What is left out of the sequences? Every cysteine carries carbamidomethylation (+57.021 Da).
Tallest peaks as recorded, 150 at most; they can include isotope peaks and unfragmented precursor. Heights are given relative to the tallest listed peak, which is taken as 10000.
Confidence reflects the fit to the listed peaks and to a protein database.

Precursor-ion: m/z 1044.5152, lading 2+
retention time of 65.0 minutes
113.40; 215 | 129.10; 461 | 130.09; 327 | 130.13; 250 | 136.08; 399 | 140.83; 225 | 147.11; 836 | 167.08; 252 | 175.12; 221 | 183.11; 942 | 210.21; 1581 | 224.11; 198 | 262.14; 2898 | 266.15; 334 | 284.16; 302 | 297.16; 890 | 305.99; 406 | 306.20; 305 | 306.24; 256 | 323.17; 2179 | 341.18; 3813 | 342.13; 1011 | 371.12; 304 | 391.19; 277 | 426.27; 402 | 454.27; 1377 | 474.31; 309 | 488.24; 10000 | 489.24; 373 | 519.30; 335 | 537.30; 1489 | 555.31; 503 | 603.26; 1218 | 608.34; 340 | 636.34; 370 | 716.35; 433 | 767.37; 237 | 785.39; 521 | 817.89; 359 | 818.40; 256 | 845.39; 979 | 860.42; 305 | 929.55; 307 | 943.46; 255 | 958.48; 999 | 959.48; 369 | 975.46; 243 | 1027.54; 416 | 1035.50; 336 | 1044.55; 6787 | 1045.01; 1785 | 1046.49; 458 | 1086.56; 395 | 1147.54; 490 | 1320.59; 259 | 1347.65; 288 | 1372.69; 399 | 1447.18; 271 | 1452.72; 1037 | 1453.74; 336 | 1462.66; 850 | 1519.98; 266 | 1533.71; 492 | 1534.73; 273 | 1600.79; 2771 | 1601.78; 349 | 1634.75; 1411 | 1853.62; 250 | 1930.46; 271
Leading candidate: [+26.0157]-VGTGLTADCTKLEIDPEDK, probability 90%
Modified residues: an acetaldehyde adduct on the N-terminus | Precursor error: +3.2 ppm | Intensity explained: 65% | Stretches of unproven order: V1-G2, C9-T10
Fragment ions: y1-H2O = 129.10; y1-NH3 = 130.09; y1 = 147.11; b2 = 183.11; y2 = 262.14; b3-H2O = 266.15; b3 = 284.16; b4-H2O = 323.17; b4 = 341.18; DPE internal = 342.13; y3 = 391.19; a5 = 426.27; b5 = 454.27; y4 = 488.24; y4 13C = 489.24; b6-H2O = 537.30; b6 = 555.31; y5 = 603.26; b7-H2O = 608.34; y6 = 716.35; y13++ = 767.37; y14++ = 817.89; y7 = 845.39; y8 = 958.48; y8 13C = 959.48; parent-H2O++ = 1035.50; y9 = 1086.56; y11 = 1347.65; b13 = 1372.69; y12 = 1462.66; y13 = 1533.71; b15 = 1600.79; b15 13C = 1601.78; y14 = 1634.75

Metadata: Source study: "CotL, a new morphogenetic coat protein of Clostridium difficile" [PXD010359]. The biological material was derived from Clostridioides difficile 630. For digestion, trypsin was used. Which instrument and fragmentation? Q Exactive HF and HCD.